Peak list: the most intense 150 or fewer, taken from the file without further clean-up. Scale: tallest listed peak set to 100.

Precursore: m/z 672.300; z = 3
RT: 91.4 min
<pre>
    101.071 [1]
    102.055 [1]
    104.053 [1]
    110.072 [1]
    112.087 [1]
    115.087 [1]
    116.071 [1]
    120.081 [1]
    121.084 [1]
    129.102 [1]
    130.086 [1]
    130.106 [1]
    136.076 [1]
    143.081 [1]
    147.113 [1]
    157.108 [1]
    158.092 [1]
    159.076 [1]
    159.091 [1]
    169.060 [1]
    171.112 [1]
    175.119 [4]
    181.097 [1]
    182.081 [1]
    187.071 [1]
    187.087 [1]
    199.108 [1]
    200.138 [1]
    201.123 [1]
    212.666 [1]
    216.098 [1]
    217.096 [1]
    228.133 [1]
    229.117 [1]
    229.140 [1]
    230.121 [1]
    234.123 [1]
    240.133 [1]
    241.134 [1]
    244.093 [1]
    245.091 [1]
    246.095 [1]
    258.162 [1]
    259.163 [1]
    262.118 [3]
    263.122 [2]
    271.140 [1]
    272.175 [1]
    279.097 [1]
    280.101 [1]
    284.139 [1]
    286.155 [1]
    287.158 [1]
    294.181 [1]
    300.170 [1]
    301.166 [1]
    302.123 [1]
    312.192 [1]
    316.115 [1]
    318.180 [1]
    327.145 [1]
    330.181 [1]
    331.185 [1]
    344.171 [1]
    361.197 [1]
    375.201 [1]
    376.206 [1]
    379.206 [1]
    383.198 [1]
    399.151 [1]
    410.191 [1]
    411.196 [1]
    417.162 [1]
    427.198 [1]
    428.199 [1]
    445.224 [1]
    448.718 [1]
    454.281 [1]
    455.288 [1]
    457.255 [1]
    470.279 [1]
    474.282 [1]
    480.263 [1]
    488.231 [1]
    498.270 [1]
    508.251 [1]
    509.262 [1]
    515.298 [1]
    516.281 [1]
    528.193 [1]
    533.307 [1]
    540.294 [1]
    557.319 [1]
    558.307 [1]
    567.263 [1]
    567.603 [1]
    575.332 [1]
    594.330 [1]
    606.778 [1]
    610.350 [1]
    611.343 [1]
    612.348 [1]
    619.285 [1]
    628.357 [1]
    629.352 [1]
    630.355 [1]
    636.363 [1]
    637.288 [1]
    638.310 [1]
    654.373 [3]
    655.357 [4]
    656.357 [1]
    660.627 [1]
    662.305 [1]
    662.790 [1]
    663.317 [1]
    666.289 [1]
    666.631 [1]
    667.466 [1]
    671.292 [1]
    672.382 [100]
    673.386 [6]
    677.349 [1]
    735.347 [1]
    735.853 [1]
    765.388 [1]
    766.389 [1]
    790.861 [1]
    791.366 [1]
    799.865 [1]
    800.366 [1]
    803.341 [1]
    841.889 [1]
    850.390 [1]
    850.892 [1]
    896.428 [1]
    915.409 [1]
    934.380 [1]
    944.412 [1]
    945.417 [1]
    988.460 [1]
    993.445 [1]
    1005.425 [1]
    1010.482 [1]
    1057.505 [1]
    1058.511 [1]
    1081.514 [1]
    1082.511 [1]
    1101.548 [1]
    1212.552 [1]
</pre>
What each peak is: 175.119 is y1 +R | 379.206 is y3 +FG | 508.251 is y4 +E | 637.288 is y5 +E | 765.388 is y6 +K | 383.198 is y6++ | 896.428 is y7 +M | 448.718 is y7++ | 1010.482 is y8 +N | 1081.514 is y9 +A | 1212.552 is y10 +M | 606.778 is y10++ | 735.347 is y12++ +KE | 799.865 is y13++ +E | 850.390 is y14++ +T | 567.263 is y14+++ | 187.071 is b2 +[+27.9949]-SA | 316.115 is b3 +E | 417.162 is b4 +T | 803.341 is b7 +EKE | 934.380 is b8 +M | 1005.425 is b9 +A | 157.108 is y1-H2O | 158.092 is y1-NH3 | 361.197 is y3-H2O | 619.285 is y5-H2O | 993.445 is y8-NH3 | 662.790 is y11-NH3++ | 790.861 is y13-H2O++ | 841.889 is y14-NH3++ | 169.060 is b2-H2O | 399.151 is b4-H2O | 528.193 is b5-H2O | 159.076 is a2 | 666.289 is precursor-H2O+++ | 666.631 is precursor-NH3+++ | 445.224 is internal-ANMK | 488.231 is internal-ETEK | 102.055 is imm. E | 104.053 is imm. M | 112.087 is imm. R-NH3 | 120.081 is imm. F | 567.603 is y14+++ isotope | 735.853 is y12++ isotope | 766.389 is y6 isotope | 791.366 is y13-H2O++ isotope | 800.366 is y13++ isotope | 850.892 is y14++ isotope | 1082.511 is y9 isotope
Candidates: {"[+27.9949]-SAETEKEMANMKEEFGR": "75%", "S[+27.9949]AETEKEMANMKEEFGR": "15%"}
Localization is not certain.
Organism: Mus musculus
Measured neutral mass: 2013.878 Da

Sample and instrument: The analysed material came from Mus musculus. Experimental condition: genotype: wild type; material: heart; extract: integral membrane fraction (carbonate-extracted); time: adult. Protein digestion was performed with trypsin.